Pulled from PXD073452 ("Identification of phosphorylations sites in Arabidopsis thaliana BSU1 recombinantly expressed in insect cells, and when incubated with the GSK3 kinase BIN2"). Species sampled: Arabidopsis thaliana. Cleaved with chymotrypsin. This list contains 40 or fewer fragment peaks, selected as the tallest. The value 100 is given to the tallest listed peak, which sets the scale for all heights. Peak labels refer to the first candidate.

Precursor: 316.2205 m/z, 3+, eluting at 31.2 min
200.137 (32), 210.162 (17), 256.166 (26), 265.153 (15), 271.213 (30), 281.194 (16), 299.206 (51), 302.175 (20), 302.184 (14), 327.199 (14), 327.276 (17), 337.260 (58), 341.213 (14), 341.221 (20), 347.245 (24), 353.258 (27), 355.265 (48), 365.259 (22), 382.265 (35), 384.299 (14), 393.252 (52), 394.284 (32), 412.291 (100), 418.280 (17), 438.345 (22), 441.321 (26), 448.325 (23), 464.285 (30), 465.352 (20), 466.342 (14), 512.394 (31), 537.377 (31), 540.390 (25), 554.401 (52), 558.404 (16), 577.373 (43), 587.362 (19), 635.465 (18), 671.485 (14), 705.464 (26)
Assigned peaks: 265.15 y2 | 393.25 y3 | 464.29 y4 | 577.37 y5 | 705.46 y6 | 554.40 b5 | 353.26 b3-NH3 | 465.35 b4-H2O | 466.34 b4-NH3 | 537.38 b5-NH3 | 299.21 AKV internal | 412.29 IAKV internal
First choice: KLKIAKVF
Probability: 0.99
PTMs: none
Chemical formula: C47H83N11O9
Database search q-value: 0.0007
Protein match: Chymotrypsinogen A (P00766)
Protein's organism: Bos taurus
Precursor neutral mass: 945.640 Da
Peptide ends: one end was not made by the enzyme
Order not shown by the fragments: K1-L2, V7-F8